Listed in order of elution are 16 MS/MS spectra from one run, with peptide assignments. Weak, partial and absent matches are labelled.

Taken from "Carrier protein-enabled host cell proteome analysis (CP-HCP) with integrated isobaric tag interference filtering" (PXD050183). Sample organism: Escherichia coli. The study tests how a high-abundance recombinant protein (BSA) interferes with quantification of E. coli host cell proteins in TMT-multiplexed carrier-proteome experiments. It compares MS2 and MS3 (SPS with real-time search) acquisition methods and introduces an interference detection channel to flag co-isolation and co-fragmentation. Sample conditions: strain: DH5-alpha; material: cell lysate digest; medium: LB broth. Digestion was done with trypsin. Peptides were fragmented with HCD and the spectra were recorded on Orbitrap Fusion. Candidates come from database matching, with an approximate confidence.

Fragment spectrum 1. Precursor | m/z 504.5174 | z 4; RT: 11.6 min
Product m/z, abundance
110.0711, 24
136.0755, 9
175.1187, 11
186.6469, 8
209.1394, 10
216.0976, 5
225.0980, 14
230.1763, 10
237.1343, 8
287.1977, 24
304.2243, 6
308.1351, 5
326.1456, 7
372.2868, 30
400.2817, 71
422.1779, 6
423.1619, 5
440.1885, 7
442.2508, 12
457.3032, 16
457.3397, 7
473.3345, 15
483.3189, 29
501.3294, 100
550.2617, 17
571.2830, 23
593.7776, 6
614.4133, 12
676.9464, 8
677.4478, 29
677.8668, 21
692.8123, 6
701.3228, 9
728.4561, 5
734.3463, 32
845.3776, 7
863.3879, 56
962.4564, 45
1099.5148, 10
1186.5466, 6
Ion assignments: y1 +R 175.12, y5 571.28, y6 +Y 734.35, y7 +E 863.39, y8 +V 962.46, y9 +H 1099.51, y9++ 550.26, y10 +S 1186.55, y10++ 593.78, y12++ +NT 701.32, b4 614.41, b5 +N 728.46, y7-H2O 845.38, y12-NH3++ 692.81, internal HV-CO 209.14, internal NT 216.10, internal SH 225.10, internal HV 237.13, internal TSH-H2O 308.14, internal TSH 326.15, internal NTSH 440.19, immonium H 110.07, immonium Y 136.08
Call: [+229.1629]-GITINTSHVEYDTPT[-18.0106]R (very weak); alternatively [+229.1629]-GITINTSHVEYDT[-18.0106]PTR (very weak); alternatively [+229.1629]-GITINTSHVEYD[-18.0106]TPTR (very weak)
Same sequence; the site is what is uncertain.
Source protein: Elongation factor Tu (tufA, P0A6N3); Position in protein: 60-75

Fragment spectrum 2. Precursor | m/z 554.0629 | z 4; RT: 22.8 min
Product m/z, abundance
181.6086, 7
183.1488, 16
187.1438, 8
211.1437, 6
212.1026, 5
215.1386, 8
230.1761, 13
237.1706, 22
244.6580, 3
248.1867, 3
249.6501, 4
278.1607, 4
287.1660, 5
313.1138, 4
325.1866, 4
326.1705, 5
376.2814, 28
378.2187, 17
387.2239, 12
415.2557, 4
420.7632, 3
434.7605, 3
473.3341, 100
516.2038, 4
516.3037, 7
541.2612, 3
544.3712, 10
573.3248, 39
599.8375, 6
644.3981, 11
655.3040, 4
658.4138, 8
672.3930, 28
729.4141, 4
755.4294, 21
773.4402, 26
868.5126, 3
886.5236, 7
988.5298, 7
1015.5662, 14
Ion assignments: y1 +K[+229.1629] 376.28, y2 +P 473.33, y2++ 237.17, y3 +A 544.37, y4 +N 658.41, y7 +N[+0.9840]SQ 988.53, y9++ +PI 599.84, b2 +[+229.1629]-AN 415.26, b3 +T 516.30, b4 +G 573.32, b5 +V 672.39, b6 +T 773.44, b7 +L 886.52, b8 +E 1015.57, b6-H2O 755.43, b7-H2O 868.51, a5 644.40, internal PI-CO 183.15, internal TL-CO 187.14, internal PI 211.14, internal TL 215.14
Call: [+229.1629]-ANTGVTLEPIN[+0.9840]SQNAPK[+229.1629] (moderate); alternatively [+229.1629]-ANTGVTLEPINSQ[+0.9840]NAPK[+229.1629] (very weak)
Same sequence; the site is what is uncertain.
Source protein: Glutamate/gamma-aminobutyrate antiporter (gadC, P58229); Position in protein: 473-489

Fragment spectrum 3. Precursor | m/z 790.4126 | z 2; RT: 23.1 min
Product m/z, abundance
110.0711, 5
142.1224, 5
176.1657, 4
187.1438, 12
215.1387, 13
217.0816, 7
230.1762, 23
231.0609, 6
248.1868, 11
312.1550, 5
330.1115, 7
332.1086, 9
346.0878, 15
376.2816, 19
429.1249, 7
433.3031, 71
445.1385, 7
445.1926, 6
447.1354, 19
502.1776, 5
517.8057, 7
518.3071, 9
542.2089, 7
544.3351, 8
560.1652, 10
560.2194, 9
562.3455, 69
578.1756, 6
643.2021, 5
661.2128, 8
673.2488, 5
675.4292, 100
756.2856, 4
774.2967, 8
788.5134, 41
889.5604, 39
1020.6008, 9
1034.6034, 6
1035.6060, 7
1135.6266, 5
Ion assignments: y1 +K[+229.1629] 376.28, y2 +G 433.30, y3 +E 562.35, y4 +I 675.43, y5 +I 788.51, y6 +T 889.56, y7 +M 1020.60, y8 +D 1135.63, b2 +LT 215.14, b4 +DD 445.19, b5 +D 560.22, y3-H2O 544.34, b3-H2O 312.16, b5-H2O 542.21, b6-H2O 673.25, b7-H2O 774.30, a2 187.14, internal TD 217.08, internal DD 231.06, internal TDD 332.11, internal DDD 346.09, internal TDDD 447.14
Call: LTDDDMTIIEGK[+229.1629] (very strong)
Modifications: a TMT 6/10/11-plex tag on K12; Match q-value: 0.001; Source protein: UPF0337 protein YjbJ (yjbJ, P68207); Position in protein: 24-35

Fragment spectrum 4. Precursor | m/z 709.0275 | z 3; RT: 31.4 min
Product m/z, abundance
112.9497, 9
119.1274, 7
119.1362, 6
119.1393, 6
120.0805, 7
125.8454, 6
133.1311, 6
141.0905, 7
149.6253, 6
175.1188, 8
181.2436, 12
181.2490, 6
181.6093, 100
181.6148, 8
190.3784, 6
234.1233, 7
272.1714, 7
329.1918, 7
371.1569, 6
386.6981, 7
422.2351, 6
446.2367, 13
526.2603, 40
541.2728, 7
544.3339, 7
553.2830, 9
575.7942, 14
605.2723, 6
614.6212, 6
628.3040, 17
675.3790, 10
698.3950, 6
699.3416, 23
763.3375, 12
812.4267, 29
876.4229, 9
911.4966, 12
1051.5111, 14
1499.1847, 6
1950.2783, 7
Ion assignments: y1 +R 175.12, y5 605.27, y7 +AS 763.34, y8 +I 876.42, b3 +K[+229.1629]GE 544.33, b4 +M 675.38, b7 +NFD 1051.51, b7++ 526.26, b8++ +V 575.79, y3-CH4SO 329.19, y5-CH4SO 541.27, y6-CH4SO 628.30, y7-CH4SO 699.34, y8-CH4SO 812.43, y9-CH4SO 911.50, b5-NH3++ 386.70, internal ASPD 371.16, immonium F 120.08
Call: K[+229.1629]GEMNFDVVIASPDAM[+15.9949]R (weak); alternatively [+229.1629]-KGEMNFDVVIASPDAM[+15.9949]R (very weak)
Same sequence; the site is what is uncertain.
Source protein: Large ribosomal subunit protein uL1 (rplA, P0A7L2); Position in protein: 106-122

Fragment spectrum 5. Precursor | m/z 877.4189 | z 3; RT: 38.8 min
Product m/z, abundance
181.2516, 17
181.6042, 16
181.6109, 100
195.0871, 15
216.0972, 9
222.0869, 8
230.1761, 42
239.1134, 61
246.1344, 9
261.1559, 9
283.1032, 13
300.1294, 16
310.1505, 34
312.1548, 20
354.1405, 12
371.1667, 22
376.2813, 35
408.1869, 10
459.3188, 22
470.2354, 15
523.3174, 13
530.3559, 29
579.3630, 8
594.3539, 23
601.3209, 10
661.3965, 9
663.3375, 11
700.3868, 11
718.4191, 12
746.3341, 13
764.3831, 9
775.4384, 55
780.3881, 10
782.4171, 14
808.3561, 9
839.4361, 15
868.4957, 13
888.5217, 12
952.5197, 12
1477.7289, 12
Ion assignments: y1 +K[+229.1629] 376.28, y2 +M[+15.9949] 523.32, y3 +A 594.35, y5 +GM 782.42, y6 +G 839.44, y7 +L 952.52, b3 +NGQ 300.13, b4 +A 371.17, b5 +V 470.24, y2-CH4SO 459.32, y3-CH4SO 530.36, y4-CH4SO 661.40, y5-CH4SO 718.42, y6-CH4SO 775.44, y7-CH4SO 888.52, b3-NH3 283.10, b4-NH3 354.14
Call: NGQAVGTNTIGSSEAC[+57.0215]MLGGMAM[+15.9949]K[+229.1629] (strong)
Modifications: carbamidomethylation on C16, oxidation on M23 and a TMT 6/10/11-plex tag on K24; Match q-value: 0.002

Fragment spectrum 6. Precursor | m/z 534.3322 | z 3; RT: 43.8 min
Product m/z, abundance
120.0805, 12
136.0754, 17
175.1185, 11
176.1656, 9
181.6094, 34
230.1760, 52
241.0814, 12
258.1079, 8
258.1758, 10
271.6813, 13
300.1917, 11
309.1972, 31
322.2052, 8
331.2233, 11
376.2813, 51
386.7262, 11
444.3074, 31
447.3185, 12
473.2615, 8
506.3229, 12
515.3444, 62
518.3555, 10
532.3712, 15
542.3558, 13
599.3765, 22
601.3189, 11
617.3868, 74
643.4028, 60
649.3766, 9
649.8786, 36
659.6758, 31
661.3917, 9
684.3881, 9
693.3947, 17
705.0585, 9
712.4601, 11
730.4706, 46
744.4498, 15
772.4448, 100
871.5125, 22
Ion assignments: y1 +K[+229.1629] 376.28, y4 +GTT[-18.0106] 617.39, y4++ 309.20, y5 +L 730.47, b1 +[+229.1629]-T 331.22, b2 +L 444.31, b3 +A 515.34, b4 +Q 643.40, b5 +E 772.44, b6 +V 871.51, y3-H2O 542.36, y3-H2O++ 271.68, y4-H2O 599.38, y4-H2O++ 300.19, y5-H2O 712.46, a5 744.45
Call: [+229.1629]-TLAQEVLGTT[-18.0106]K[+229.1629] (weak); alternatively [+229.1629]-TLAQEVLGT[-18.0106]TK[+229.1629] (weak)
Same sequence; the site is what is uncertain.
Source protein: Lysine--tRNA ligase, heat inducible (lysU, P0A8N6); Position in protein: 300-310

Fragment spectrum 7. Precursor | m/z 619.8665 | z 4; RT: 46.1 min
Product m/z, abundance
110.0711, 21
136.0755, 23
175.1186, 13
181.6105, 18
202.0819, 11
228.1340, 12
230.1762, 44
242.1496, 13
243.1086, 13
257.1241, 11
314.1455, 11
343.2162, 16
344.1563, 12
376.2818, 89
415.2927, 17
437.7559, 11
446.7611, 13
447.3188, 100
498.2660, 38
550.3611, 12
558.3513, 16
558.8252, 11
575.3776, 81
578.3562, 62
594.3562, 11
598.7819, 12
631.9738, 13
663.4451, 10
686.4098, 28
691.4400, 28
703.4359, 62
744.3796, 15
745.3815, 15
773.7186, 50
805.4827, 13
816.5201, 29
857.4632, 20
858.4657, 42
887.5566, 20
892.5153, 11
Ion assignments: y1 +K[+229.1629] 376.28, y2 +A 447.32, y3 +Q 575.38, y4 +Q 703.44, y5 +L 816.52, y6 +A 887.56, b2 +K[+229.1629]G 415.29, b3 +Y 578.36, b4 +I 691.44, b5 +N 805.48, b6 +S 892.52, b6++ 446.76, y3-NH3 558.35, y4-NH3 686.41, b6-H2O++ 437.76, b9-NH3++ 558.83, a3 550.36, a4 663.45, internal NS 202.08, internal IN 228.13, internal LQ 242.15, internal GGQ 243.11, internal QQ 257.12, immonium Y 136.08
Call: K[+229.1629]GYINSLGALTGGQALQQAK[+229.1629] (strong); alternatively [+229.1629]-KGYINSLGALTGGQALQQAK[+229.1629] (very weak)
Same sequence; the site is what is uncertain.
Modifications: a TMT 6/10/11-plex tag on K1 and a TMT 6/10/11-plex tag on K20; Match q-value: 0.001; Source protein: Isocitrate lyase (aceA, P0A9G6); Position in protein: 63-82

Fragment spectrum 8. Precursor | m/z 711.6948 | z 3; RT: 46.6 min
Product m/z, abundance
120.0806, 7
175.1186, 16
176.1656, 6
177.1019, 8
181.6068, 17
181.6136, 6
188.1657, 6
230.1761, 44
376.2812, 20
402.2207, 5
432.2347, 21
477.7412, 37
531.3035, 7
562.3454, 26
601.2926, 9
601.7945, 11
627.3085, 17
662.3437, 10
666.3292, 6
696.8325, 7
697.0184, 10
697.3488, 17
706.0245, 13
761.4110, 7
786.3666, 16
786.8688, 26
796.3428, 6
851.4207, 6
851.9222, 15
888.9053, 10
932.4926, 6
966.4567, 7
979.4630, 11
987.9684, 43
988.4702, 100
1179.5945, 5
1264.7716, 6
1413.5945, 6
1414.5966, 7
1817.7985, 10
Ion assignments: y1 +K[+229.1629] 376.28, y3 +GE 562.35, y7 932.49, y14++ 851.42, b2 +[+229.1629]-SD 432.23, b3 +V 531.30, b4 +M 662.34, b5 +V 761.41, precursor-NH3+++ 706.02, immonium F 120.08
Call: [+229.1629]-SDVMVVGFDGTPDGEK[+229.1629] with a sodium ion in place of a proton (+21.982 Da); the site is not settled (weak)

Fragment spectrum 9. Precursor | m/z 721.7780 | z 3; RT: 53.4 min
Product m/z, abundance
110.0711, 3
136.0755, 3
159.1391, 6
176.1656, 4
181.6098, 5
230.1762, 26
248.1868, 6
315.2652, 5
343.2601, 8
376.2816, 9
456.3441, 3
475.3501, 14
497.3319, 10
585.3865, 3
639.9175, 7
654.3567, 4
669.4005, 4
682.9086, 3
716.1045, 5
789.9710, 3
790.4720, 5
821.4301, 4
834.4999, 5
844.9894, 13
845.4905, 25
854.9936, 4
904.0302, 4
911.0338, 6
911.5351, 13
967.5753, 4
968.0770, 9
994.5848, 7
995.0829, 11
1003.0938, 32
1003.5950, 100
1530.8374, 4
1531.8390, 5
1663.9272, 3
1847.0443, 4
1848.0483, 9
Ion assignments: y1 +K[+229.1629] 376.28, y2 +V 475.35, y7++ 639.92, y10++ +NGE 789.97, y12++ +LE 911.03, b1 +[+229.1629]-I 343.26, b2 +L 456.34, b3 +E 585.39, b11++ 844.99, y11-H2O++ 845.49, a1 315.27, precursor-NH3+++ 716.10, y10++ 13C 790.47
Call: [+229.1629]-ILENGEVK[+229.1629]PLDVK[+229.1629], carrying a sodium ion in place of a proton (+21.982 Da) at an undetermined site (strong)
Source protein: Co-chaperonin GroES (groES, P0A6G1); Position in protein: 48-60

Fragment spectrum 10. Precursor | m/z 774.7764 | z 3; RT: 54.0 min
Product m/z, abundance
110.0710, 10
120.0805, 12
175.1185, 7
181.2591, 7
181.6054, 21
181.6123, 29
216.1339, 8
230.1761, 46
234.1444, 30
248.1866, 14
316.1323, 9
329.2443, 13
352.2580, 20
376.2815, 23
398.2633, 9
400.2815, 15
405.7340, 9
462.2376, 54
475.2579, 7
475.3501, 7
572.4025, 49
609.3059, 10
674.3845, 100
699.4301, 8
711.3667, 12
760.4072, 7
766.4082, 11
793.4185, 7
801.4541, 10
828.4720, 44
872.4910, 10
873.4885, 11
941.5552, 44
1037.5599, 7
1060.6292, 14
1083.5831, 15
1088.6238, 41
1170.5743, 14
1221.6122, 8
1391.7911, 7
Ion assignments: y1 +K[+229.1629] 376.28, y2 +V 475.35, y3 +P 572.40, b2 +[+229.1629]-NM 475.26, b5 +INV 801.45, b6 +A 872.49, immonium H 110.07
Call: [+229.1629]-NMINVALNN[+0.9840]GTLQHPVK[+229.1629] (weak); alternatively [+229.1629]-NMINVALN[+0.9840]NGTLQHPVK[+229.1629] (very weak)

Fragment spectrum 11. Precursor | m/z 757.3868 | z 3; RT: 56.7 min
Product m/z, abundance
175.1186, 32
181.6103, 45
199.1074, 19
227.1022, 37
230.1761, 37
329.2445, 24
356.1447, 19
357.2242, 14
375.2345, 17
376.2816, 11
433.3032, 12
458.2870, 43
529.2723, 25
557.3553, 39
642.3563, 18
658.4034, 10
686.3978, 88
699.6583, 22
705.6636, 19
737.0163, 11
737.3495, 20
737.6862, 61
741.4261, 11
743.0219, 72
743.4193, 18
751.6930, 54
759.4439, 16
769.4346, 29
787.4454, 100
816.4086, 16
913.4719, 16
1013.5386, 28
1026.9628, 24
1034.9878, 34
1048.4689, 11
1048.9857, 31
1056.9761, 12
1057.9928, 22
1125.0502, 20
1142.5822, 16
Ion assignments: no assignments
Call: no reliable match

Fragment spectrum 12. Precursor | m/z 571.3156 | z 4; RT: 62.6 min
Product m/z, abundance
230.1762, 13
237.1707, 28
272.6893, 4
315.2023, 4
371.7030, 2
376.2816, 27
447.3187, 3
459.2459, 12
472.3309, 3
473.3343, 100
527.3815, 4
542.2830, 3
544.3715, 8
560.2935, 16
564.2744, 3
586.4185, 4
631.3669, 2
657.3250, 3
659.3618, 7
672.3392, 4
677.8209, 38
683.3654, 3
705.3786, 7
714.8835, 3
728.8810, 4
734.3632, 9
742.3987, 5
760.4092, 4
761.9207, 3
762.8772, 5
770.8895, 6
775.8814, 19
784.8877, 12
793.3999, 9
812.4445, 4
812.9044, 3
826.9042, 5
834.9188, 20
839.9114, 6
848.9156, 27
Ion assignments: y1 +K[+229.1629] 376.28, y2 +P 473.33, y2++ 237.17, y3 +I 586.42, y10++ 705.38, y11++ +L 761.92, y12++ +T 812.44, b3 +[+229.1629]-GGD 459.25, b4 +T 560.29, b5 +V 659.36, b6 +T 760.41, b4-H2O 542.28, b6-H2O 742.40, a5 631.37
Call: [+229.1629]-GGDTVTLNETDLTQIPK[+229.1629] and a sodium ion in place of a proton (+21.982 Da), position not fixed by the fragments (strong)
Source protein: Acid stress chaperone HdeB (hdeB, P0AET2); Position in protein: 66-82

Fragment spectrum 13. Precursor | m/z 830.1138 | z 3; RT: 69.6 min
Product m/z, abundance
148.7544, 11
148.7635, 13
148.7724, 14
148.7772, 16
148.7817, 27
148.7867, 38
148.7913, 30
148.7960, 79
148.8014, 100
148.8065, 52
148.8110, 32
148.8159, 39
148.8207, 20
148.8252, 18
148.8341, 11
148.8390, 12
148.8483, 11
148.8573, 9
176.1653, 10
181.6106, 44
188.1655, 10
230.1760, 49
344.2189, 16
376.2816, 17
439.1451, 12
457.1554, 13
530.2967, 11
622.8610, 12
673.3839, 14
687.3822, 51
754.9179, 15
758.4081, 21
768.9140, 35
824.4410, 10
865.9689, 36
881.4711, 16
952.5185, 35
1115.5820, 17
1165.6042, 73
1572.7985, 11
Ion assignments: y13++ 865.97, b1 +[+229.1629]-N 344.22, b2 +W 530.30, b4 +ID 758.41, b6++ +K[+229.1629]E 622.86, b7++ +E 687.38, b8++ +Y 768.91, b10++ +PQ 881.47, precursor-NH3+++ 824.44
Call: [+229.1629]-NWIDK[+229.1629]EEYPQSAAID[-18.0106]LR (very weak); alternatively [+229.1629]-NWIDK[+229.1629]EEYPQS[-18.0106]AAIDLR (very weak)
Same sequence; the site is what is uncertain.

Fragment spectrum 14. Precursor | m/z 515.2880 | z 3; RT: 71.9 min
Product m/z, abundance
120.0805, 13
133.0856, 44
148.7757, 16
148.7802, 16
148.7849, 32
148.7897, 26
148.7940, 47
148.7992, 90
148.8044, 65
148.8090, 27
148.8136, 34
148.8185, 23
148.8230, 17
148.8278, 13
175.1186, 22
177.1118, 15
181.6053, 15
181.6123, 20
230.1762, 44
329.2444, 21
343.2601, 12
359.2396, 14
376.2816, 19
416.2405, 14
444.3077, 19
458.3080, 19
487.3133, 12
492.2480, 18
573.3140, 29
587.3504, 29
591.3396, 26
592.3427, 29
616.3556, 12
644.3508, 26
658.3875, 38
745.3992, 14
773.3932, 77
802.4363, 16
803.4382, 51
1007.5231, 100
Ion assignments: y1 +R 175.12, y3 +LA 359.24, y4 +V 458.31, y5 +E 587.35, y6 +A 658.39, b4 644.35, b5 +E 773.39
Call: [+229.1629]-VT[+27.9949]DAEIAEVLAR (strong)
Modifications: a TMT 6/10/11-plex tag on the N-terminus and formylation on T2; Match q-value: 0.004; Source protein: Chaperone protein ClpB (clpB, P63285); Position in protein: 531-542

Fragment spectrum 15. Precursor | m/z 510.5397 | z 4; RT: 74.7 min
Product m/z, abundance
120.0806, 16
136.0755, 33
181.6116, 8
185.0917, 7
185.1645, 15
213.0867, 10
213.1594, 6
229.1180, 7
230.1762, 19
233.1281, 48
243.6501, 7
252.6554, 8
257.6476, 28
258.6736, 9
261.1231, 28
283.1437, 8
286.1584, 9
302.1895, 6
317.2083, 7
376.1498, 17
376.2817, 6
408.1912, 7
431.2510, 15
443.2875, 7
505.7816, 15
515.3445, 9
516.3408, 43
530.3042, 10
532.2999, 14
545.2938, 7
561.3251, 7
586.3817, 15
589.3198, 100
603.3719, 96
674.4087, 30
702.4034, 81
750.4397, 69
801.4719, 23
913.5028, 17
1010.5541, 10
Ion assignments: y1 +K[+229.1629] 376.28, y3 +GT[-18.0106] 516.34, y3++ 258.67, y4 +S 603.37, y4++ 302.19, y5 +F 750.44, y6 +Y 913.50, y7 +P 1010.55, y7++ 505.78, b1 +[+229.1629]-S 317.21, b2 +N 431.25, b3 +T 532.30, b4 +G 589.32, b5 +L 702.40, b6 +V 801.47, a4 561.33, a5 674.41, immonium F 120.08, immonium Y 136.08
Call: [+229.1629]-SNTGLVIDPYFSGT[-18.0106]K[+229.1629] (strong)
Modifications: a TMT 6/10/11-plex tag on the N-terminus, dehydration on T14 and a TMT 6/10/11-plex tag on K15; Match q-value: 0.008; Source protein: Glycerol kinase (glpK, P0A6F4); Position in protein: 127-141

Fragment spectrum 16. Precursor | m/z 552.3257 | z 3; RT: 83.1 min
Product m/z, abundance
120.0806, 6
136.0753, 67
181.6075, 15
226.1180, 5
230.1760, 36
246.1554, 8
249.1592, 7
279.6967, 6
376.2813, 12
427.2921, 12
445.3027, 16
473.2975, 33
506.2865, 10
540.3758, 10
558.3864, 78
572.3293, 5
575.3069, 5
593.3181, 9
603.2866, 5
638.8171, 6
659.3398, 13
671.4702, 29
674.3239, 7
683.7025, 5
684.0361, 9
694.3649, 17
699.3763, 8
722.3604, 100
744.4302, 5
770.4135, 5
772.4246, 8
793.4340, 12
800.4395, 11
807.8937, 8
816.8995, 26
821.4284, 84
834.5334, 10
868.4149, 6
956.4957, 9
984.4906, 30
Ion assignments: y1 +K[+229.1629] 376.28, y2 +S[-18.0106] 445.30, y3 +L 558.39, y3++ 279.70, y4 +I 671.47, y5 +Y 834.53, b2 +[+229.1629]-FE 506.29, b3 +S 593.32, b4 +E 722.36, b5 +V 821.43, b6 +Y 984.49, y2-H2O 427.29, y3-H2O 540.38, b3-H2O 575.31, a4 694.36, a5 793.43, a6 956.50, immonium F 120.08, immonium Y 136.08
Call: [+229.1629]-FESEVYILS[-18.0106]K[+229.1629] (strong)
Modifications: a TMT 6/10/11-plex tag on the N-terminus, dehydration on S9 and a TMT 6/10/11-plex tag on K10; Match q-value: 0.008; Source protein: Elongation factor Tu (tufA, P0A6N3); Position in protein: 305-314